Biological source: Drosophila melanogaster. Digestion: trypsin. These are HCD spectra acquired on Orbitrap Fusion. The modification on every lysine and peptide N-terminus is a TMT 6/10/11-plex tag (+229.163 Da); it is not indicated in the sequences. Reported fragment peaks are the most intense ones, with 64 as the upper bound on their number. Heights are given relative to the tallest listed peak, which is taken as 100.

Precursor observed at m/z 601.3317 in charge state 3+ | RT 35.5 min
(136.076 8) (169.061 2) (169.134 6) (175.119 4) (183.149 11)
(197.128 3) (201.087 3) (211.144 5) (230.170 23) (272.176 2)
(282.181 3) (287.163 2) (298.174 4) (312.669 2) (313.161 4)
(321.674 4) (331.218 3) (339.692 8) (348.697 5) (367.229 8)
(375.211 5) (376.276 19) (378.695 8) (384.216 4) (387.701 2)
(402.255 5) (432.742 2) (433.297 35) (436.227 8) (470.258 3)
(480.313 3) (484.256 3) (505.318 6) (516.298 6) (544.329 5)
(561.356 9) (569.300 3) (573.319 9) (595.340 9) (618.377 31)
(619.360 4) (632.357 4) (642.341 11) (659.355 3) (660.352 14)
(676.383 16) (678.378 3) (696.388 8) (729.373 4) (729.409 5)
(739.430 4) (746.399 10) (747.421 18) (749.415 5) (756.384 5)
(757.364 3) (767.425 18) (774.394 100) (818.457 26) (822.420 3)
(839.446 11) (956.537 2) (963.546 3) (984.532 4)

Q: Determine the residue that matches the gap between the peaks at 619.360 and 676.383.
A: The gap is 57.023, which matches glycine (G), residue mass 57.021.

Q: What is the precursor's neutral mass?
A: That works out to 1800.973 Da: (m/z − 1.00728) × 3.

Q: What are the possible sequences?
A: HIDTAPVYGNEK - near certain

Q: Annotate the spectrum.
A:
- 136.08: immonium Y
- 230.17: cleaved tag
- 298.17: b3 2+
- 339.69: b4-H2O 2+
- 348.70: b4 2+
- 367.23: b1
- 375.21: b5-H2O 2+
- 376.28: y1
- 384.22: b5 2+
- 432.74: b6 2+
- 480.31: b2
- 505.32: y2
- 595.34: b3
- 619.36: y3
- 659.36: y4-NH3
- 676.38: y4
- 678.38: b4-H2O
- 696.39: b4
- 739.43: a5
- 749.42: b5-H2O
- 767.43: b5
- 822.42: y5-NH3
- 839.45: y5
- 963.55: b7

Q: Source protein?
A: LD24679p (Ar5, Q9VHX4), residues 44 to 55.

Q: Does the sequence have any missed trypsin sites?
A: No missed sites.

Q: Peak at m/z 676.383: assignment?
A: You are looking at y4 at m/z 676.383, which corresponds to the last 4 residues (GNEK), charge 1+.

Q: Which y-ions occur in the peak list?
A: y1, y2, y3, y4 and y5.